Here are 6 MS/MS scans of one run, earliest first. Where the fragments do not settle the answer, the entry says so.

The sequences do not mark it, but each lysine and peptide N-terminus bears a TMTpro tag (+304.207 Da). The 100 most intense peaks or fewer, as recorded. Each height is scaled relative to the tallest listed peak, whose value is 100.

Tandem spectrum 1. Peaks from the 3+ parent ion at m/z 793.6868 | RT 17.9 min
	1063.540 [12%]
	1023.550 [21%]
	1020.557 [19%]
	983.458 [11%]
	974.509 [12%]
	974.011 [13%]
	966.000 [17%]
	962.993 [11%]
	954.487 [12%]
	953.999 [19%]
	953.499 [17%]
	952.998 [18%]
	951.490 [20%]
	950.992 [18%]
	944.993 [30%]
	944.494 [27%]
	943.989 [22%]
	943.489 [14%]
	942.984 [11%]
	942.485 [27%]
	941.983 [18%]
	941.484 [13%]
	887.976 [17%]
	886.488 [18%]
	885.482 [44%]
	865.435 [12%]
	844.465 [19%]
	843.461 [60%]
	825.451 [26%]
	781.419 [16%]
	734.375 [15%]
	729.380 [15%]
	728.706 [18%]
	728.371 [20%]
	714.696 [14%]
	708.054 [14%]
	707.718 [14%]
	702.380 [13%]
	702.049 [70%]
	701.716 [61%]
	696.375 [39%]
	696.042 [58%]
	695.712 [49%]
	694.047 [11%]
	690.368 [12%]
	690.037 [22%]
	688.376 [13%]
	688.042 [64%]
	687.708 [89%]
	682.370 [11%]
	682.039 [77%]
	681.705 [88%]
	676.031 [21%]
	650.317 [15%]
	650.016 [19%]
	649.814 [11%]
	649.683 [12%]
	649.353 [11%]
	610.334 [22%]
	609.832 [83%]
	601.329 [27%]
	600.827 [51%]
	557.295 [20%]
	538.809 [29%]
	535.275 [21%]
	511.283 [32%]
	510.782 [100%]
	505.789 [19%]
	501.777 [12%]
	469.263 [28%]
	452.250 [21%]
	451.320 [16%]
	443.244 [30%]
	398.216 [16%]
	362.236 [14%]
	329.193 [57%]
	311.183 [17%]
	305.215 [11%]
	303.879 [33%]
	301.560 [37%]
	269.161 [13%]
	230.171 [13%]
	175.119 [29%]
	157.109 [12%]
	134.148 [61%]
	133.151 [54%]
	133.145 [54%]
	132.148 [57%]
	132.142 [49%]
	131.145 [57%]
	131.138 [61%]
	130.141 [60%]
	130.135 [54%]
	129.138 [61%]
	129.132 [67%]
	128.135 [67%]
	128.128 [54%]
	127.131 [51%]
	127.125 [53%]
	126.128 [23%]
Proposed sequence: GFSGQRT[+79.9663]PT[+79.9663]PPRHS[+79.9663]PGR
Confidence: 0.98
Close rivals: nothing close
Modified residues: phosphorylation on T7, phosphorylation on T9 and phosphorylation on S14; Chemical formula: C86[13C]7H151N30[15N]2O35P3; Explained intensity: 44%; Bonds covered: 6 of 16
Peak labels: y1 (175.119), y3 (329.193), y8 (983.458), b1 (362.236), b5 (781.419), b6++ (469.263), y1-H2O (157.109), y3-H2O (311.183), y4-H3PO4 (398.216), y5-H3PO4 (535.275), y8-H3PO4 (885.482), y8-H3PO4++ (443.244), b7-H3PO4 (1020.557), b7-H3PO4++ (510.782), b9-H3PO4++ (649.814), cleaved tag (305.215), reporter (126.128), reporter (127.125), reporter (127.131), reporter (128.128), reporter (128.135), reporter (129.132), reporter (129.138), reporter (130.135), reporter (130.141), reporter (131.138), reporter (131.145), reporter (132.142), reporter (132.148), reporter (133.145), reporter (133.151), reporter (134.148), b7-H3PO4++ M+1 (511.283), b9-H3PO4++ M+1 (650.317), y8-H3PO4 M+1 (886.488)

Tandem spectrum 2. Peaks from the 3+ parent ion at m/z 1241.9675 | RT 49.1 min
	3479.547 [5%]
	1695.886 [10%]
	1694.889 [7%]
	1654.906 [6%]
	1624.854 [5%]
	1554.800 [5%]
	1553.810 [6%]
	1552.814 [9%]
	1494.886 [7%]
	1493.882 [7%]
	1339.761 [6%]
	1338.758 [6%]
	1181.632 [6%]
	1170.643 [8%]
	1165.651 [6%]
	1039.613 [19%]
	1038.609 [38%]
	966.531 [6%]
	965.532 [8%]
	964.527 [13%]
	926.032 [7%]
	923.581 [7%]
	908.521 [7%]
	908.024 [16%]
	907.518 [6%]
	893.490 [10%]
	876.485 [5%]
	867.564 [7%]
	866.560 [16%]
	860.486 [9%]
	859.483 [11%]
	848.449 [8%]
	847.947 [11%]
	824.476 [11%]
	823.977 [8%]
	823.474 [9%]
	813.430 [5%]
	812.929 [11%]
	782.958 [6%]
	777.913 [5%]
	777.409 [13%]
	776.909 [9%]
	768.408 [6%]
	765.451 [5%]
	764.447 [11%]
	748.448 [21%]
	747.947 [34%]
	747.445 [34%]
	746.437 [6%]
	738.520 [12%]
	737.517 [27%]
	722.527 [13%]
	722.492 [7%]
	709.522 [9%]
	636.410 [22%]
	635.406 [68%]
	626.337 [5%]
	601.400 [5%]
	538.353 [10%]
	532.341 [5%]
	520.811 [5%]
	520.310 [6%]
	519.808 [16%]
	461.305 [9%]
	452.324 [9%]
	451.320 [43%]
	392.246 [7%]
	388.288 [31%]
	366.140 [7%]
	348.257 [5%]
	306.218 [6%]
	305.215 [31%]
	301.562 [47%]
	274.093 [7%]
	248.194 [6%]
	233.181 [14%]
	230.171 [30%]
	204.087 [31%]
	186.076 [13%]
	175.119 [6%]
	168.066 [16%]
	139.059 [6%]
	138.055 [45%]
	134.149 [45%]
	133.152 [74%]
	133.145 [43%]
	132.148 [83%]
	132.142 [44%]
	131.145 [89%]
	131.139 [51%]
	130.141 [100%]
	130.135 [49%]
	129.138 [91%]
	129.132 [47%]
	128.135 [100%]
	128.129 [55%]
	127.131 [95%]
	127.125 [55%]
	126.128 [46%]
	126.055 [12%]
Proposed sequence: KEGDGS[+79.9663]ATTDAAPATS[+79.9663]PKAEEPSK with an M+2 precursor
Confidence: 0.90
Close rivals: KEGDGS[+79.9663]ATTDAAPAT[+79.9663]SPKAEEPSK with an M+2 precursor, probability 0.05
Localization is not certain.
Modified residues: phosphorylation on S6 and phosphorylation on S16; Chemical formula: C128[13C]28H259N31[15N]8O59P2; Explained intensity: 79%; Bonds covered: 11 of 23
Peak labels (best match): y1 (451.320), y2 (538.353), y3 (635.406), y4 (764.447), y5 (893.490), y6 (964.527), y8 (1493.882), y8++ (747.445), b1 (737.517), b2 (866.560), b3 (923.581), b4 (1038.609), b4++ (519.808), y4-H2O (746.437), y18-H3PO4++ (1181.632), b10-H3PO4 (1552.814), b10-H3PO4++ (776.909), b12-H3PO4 (1694.889), b12-H3PO4++ (847.947), a1 (709.522), internal PKA (601.400), internal PKAEE (859.483), cleaved tag (305.215), reporter (126.128), reporter (127.125), reporter (127.131), reporter (128.129), reporter (128.135), reporter (129.132), reporter (129.138), reporter (130.135), reporter (130.141), reporter (131.139), reporter (131.145), reporter (132.142), reporter (132.148), reporter (133.145), reporter (133.152), reporter (134.149), cleaved tag M+1 (306.218), y1 M+1 (452.324), b4++ M+1 (520.310), b4++ M+2 (520.811), y3 M+1 (636.410), b1 M+1 (738.520), y8++ M+1 (747.947), y8++ M+2 (748.448), y4 M+1 (765.451), b10-H3PO4++ M+1 (777.409), b10-H3PO4++ M+2 (777.913), b12-H3PO4++ M+1 (848.449), internal PKAEE M+1 (860.486), b2 M+1 (867.564), y6 M+1 (965.532), y6 M+2 (966.531), b4 M+1 (1039.613), y8 M+1 (1494.886), b10-H3PO4 M+1 (1553.810), b10-H3PO4 M+2 (1554.800), b12-H3PO4 M+1 (1695.886)

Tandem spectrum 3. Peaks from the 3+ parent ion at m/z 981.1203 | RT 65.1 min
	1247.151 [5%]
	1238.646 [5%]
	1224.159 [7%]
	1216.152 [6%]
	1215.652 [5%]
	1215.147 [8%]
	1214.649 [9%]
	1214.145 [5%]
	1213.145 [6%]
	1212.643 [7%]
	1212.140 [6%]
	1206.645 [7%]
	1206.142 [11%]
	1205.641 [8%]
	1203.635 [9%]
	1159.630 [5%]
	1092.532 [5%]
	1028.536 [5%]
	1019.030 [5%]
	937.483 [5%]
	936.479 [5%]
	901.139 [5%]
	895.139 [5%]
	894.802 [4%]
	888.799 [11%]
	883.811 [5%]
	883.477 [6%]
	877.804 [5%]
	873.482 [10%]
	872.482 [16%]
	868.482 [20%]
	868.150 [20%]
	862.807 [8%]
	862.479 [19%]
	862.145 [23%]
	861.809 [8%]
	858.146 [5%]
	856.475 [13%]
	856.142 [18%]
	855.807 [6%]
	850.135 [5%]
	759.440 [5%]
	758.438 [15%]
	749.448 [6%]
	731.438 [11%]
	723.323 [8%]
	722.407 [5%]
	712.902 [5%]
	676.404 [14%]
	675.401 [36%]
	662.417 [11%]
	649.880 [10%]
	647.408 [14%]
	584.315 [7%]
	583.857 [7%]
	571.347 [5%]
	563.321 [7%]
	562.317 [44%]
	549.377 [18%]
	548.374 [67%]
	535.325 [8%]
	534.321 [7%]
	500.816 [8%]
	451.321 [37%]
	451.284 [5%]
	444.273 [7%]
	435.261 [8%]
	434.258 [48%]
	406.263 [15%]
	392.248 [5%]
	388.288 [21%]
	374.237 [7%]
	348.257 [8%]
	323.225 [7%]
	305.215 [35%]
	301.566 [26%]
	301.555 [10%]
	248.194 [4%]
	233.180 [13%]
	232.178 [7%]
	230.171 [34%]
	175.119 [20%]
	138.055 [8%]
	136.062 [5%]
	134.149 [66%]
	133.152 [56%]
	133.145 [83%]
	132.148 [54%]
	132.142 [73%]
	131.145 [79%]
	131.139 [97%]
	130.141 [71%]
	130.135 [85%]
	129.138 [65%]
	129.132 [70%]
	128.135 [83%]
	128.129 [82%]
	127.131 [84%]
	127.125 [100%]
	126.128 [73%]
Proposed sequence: EQLM[+15.9949]NSS[+79.9663]LGSGTAS[+79.9663]LRS[+79.9663]NPK
Confidence: 0.45
Close rivals: EQLM[+15.9949]NSSLGS[+79.9663]GTAS[+79.9663]LRS[+79.9663]NPK, probability 0.20; EQLM[+15.9949]NSSLGSGT[+79.9663]AS[+79.9663]LRS[+79.9663]NPK, probability 0.20; EQLM[+15.9949]NS[+79.9663]SLGSGTAS[+79.9663]LRS[+79.9663]NPK, probability 0.05
Localization is not certain.
Peak labels (best match): y1 (451.321), y2 (548.374), y3 (662.417), b1 (434.258), b2 (562.317), b3 (675.401), b5 (936.479), y4-H3PO4 (731.438), y5-H3PO4++ (444.273), y6-H3PO4++ (500.816), y7-H3PO4++ (584.315), b4-CH4SO (758.438), b5-CH4SO (872.482), b7-H3PO4 (1092.532), a1 (406.263), a2 (534.321), a3 (647.408), cleaved tag (305.215), reporter (126.128), reporter (127.125), reporter (127.131), reporter (128.129), reporter (128.135), reporter (129.132), reporter (129.138), reporter (130.135), reporter (130.141), reporter (131.139), reporter (131.145), reporter (132.142), reporter (132.148), reporter (133.145), reporter (133.152), reporter (134.149), b1 M+1 (435.261), y2 M+1 (549.377), b2 M+1 (563.321), b3 M+1 (676.404), b4-CH4SO M+1 (759.440), b5-CH4SO M+1 (873.482), b5 M+1 (937.483)

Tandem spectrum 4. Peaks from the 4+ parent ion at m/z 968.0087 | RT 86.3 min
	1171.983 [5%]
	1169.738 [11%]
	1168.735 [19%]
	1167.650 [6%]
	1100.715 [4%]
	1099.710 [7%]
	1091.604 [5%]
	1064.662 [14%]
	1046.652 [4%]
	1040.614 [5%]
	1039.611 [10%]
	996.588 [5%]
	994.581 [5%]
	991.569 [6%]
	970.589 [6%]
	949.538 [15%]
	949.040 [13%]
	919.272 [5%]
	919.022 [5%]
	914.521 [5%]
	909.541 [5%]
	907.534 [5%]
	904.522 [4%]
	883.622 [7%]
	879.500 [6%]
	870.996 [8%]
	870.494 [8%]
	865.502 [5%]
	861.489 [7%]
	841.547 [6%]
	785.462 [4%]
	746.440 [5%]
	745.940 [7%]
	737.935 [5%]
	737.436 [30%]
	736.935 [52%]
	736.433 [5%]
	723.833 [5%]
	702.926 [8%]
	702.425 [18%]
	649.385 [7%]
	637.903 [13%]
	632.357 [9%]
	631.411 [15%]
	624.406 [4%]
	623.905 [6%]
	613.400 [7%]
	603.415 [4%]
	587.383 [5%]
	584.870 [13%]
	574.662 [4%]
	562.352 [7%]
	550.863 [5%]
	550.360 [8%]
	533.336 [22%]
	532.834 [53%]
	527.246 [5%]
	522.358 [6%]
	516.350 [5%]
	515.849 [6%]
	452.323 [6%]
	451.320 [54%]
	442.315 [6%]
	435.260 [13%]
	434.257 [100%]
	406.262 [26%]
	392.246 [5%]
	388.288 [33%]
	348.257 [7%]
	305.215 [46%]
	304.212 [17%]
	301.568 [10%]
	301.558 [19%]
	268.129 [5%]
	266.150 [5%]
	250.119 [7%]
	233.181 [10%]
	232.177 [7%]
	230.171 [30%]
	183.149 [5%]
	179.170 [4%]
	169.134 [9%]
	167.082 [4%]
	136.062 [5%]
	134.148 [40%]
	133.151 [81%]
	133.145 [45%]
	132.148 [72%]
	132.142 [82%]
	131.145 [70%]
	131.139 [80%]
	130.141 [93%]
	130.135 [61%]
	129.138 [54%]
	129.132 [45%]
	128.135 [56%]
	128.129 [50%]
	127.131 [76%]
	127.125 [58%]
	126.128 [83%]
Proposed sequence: EPTKPLES[+79.9663]PTSPVSNETTSS[+79.9663]FKK with an M+1 precursor
Confidence: 0.80
Close rivals: EPTKPLESPTS[+79.9663]PVSNETTSS[+79.9663]FKK with an M+1 precursor, probability 0.05; other, probability 0.15
Localization is not certain.
Peak labels (best match): y1 (451.320), y2 (883.622), y2++ (442.315), y3++ (515.849), b1 (434.257), b3 (632.357), b4 (1064.662), b4++ (532.834), b6++ (637.903), b7++ (702.425), y4-H3PO4 (1099.710), y4-H3PO4++ (550.360), b4-H2O (1046.652), b8-H3PO4++ (736.935), b9-H3PO4++ (785.462), b11-H3PO4++ (879.500), a1 (406.262), internal PVSNE (527.246), internal PTK-H2O (613.400), internal PTK (631.411), internal PTKPL (841.547), internal PTKPLE (970.589), cleaved tag (305.215), reporter (126.128), reporter (127.125), reporter (127.131), reporter (128.129), reporter (128.135), reporter (129.132), reporter (129.138), reporter (130.135), reporter (130.141), reporter (131.139), reporter (131.145), reporter (132.142), reporter (132.148), reporter (133.145), reporter (133.151), reporter (134.148), b1 M+1 (435.260), y1 M+1 (452.323), y3++ M+1 (516.350), b4++ M+1 (533.336), y4-H3PO4++ M+1 (550.863), b7++ M+1 (702.926), b8-H3PO4++ M+1 (737.436), b8-H3PO4++ M+2 (737.935), y4-H3PO4 M+1 (1100.715)

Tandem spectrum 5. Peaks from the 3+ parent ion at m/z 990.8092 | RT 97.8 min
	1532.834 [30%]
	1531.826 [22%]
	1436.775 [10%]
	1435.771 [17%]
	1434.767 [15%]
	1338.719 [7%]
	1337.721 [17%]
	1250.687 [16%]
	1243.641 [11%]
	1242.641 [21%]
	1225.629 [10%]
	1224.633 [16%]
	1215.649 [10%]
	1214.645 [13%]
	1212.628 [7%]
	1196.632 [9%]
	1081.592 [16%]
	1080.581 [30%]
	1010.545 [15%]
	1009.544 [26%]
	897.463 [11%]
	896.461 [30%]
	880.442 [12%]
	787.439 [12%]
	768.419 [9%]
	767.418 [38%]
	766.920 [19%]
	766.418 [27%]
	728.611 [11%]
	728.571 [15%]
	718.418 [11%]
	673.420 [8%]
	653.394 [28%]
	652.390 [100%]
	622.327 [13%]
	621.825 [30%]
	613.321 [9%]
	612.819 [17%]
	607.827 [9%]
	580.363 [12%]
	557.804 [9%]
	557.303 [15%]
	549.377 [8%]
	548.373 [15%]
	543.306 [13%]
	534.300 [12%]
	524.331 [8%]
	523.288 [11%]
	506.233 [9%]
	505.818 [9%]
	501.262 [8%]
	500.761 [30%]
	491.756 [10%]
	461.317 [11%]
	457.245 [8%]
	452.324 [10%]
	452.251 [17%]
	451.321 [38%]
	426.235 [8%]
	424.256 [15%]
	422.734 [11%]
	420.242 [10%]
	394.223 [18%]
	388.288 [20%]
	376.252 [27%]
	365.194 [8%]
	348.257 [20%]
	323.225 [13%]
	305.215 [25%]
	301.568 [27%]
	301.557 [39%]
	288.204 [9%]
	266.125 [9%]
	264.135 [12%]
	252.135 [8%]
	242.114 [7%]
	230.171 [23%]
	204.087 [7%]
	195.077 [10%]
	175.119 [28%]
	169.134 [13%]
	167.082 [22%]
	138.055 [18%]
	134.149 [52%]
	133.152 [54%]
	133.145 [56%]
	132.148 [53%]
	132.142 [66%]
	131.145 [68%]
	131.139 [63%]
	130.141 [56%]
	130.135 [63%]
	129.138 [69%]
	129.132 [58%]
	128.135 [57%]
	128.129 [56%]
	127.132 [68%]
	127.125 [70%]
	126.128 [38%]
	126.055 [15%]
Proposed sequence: RQES[+79.9663]GS[+79.9663]SLEPPSGLALEDGAHVLR with an M+1 precursor
Confidence: 0.90
Close rivals: RQES[+79.9663]GSS[+79.9663]LEPPSGLALEDGAHVLR with an M+1 precursor, probability 0.05
Localization is not certain.
Modified residues: phosphorylation on S4 and phosphorylation on S6; Chemical formula: C113[13C]7H200N34[15N]2O47P2; Explained intensity: 69%; Bonds covered: 14 of 23
Peak labels (best match): y1 (175.119), y2 (288.204), y4 (524.331), y6 (652.390), y7 (767.418), y8 (896.461), y9 (1009.544), y10 (1080.581), y12 (1250.687), y13 (1337.721), y14 (1434.767), y15 (1531.826), y15++ (766.418), b1 (461.317), b3 (718.418), b4-H3PO4 (787.439), b4-H3PO4++ (394.223), b5-H3PO4++ (422.734), b6-H3PO4++ (506.233), internal PSG (242.114), internal GAH (266.125), internal GAHV (365.194), internal PSGLA (426.235), internal PPSGL (452.251), internal PPSGLA (523.288), cleaved tag (305.215), reporter (126.128), reporter (127.125), reporter (127.132), reporter (128.129), reporter (128.135), reporter (129.132), reporter (129.138), reporter (130.135), reporter (130.141), reporter (131.139), reporter (131.145), reporter (132.142), reporter (132.148), reporter (133.145), reporter (133.152), reporter (134.149), y6 M+1 (653.394), y15++ M+1 (766.920), y7 M+1 (768.419), y8 M+1 (897.463), y9 M+1 (1010.545), y10 M+1 (1081.592), y13 M+1 (1338.719), y14 M+1 (1435.771), y14 M+2 (1436.775), y15 M+1 (1532.834)

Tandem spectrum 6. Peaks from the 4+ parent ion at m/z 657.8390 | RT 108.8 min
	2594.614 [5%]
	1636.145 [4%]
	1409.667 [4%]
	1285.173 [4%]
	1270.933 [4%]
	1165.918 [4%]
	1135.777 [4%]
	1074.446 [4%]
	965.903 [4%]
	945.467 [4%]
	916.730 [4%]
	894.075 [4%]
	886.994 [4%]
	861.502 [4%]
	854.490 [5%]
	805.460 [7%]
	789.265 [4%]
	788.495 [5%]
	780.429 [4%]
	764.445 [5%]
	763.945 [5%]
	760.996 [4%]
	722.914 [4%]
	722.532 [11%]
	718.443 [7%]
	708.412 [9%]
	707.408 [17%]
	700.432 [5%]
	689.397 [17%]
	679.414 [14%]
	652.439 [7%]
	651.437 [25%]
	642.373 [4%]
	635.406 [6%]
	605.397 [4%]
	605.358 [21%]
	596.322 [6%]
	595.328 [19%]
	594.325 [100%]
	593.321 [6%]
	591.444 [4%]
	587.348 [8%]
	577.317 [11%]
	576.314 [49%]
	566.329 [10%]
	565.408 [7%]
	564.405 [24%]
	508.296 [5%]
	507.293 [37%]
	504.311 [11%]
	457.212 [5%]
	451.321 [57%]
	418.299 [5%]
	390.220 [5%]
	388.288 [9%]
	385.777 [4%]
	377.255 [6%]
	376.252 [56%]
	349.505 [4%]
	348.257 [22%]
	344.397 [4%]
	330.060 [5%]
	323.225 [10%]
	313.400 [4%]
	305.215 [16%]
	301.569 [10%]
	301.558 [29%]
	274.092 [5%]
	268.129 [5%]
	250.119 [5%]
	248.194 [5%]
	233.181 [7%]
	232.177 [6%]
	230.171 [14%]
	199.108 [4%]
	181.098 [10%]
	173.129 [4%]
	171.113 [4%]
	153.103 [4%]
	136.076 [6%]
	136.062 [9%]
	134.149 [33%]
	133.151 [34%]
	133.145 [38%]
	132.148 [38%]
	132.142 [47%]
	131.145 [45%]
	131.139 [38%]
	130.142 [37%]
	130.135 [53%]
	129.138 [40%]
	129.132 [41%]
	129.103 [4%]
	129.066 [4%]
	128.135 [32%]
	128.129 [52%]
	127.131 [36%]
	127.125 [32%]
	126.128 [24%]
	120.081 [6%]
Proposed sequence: AMSIPTS[+79.9663]PTRVS[+79.9663]FHSIK with an M+1 precursor
Confidence: 0.40
Close rivals: AMSIPT[+79.9663]S[+79.9663]PTRVSFHSIK with an M+1 precursor, probability 0.25; AMSIPTS[+79.9663]PT[+79.9663]RVSFHSIK with an M+1 precursor, probability 0.15; AMSIPT[+79.9663]SPTRVS[+79.9663]FHSIK with an M+1 precursor, probability 0.05
Localization is not certain.
Peak labels (best match): y1 (451.321), y2 (564.405), y3 (651.437), y4 (788.495), b1 (376.252), b2 (507.293), b3 (594.325), b4 (707.408), b3-H2O (576.314), b4-H2O (689.397), a1 (348.257), a3 (566.329), a4 (679.414), internal PT-CO (171.113), internal PT-H2O (181.098), internal PT (199.108), immonium F (120.081), cleaved tag (305.215), reporter (126.128), reporter (127.125), reporter (127.131), reporter (128.129), reporter (128.135), reporter (129.132), reporter (129.138), reporter (130.135), reporter (130.142), reporter (131.139), reporter (131.145), reporter (132.142), reporter (132.148), reporter (133.145), reporter (133.151), reporter (134.149), b1 M+1 (377.255), b2 M+1 (508.296), y2 M+1 (565.408), b3-H2O M+1 (577.317), b3 M+1 (595.328), y3 M+1 (652.439), b4 M+1 (708.412)

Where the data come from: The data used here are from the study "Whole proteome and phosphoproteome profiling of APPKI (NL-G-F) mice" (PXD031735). Sample species: Mus musculus. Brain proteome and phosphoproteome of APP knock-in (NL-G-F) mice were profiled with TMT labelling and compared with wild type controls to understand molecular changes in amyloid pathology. Experimental condition: material: brain. Enzyme used for proteolysis: trypsin. Note that the data were acquired on Q Exactive HF with HCD fragmentation.